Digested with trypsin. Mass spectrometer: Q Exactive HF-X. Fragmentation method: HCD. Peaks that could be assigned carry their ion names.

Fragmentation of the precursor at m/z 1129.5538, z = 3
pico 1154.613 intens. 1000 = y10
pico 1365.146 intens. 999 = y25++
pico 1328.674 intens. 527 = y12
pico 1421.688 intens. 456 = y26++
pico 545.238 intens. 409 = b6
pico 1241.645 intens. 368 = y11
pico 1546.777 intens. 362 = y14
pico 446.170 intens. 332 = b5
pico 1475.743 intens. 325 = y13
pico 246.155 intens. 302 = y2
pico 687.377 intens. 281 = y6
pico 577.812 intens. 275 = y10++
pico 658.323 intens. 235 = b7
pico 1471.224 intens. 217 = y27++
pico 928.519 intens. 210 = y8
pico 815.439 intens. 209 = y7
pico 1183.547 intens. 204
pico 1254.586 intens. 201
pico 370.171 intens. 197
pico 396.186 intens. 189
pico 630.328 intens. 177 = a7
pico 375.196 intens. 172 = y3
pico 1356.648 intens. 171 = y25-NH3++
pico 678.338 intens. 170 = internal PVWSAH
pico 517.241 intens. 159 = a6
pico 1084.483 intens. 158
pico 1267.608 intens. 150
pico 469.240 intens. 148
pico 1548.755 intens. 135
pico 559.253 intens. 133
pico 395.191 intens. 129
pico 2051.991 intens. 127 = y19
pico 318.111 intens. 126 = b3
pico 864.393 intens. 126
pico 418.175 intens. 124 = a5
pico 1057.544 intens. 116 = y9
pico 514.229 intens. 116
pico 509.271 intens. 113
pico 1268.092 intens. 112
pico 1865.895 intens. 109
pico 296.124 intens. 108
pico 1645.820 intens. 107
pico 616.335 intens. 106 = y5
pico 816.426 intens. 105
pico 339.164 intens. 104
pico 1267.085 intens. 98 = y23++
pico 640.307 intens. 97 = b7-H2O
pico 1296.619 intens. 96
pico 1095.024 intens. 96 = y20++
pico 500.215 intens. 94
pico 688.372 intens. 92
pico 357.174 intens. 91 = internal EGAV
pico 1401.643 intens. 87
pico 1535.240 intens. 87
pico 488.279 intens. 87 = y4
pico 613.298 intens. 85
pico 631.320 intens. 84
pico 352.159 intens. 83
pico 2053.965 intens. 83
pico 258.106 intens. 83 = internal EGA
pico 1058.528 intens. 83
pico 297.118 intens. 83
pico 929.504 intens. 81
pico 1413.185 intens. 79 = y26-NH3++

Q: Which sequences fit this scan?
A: GMEGAVLPVWSAHGEGYVAFSSPELQAQIEAR (99%)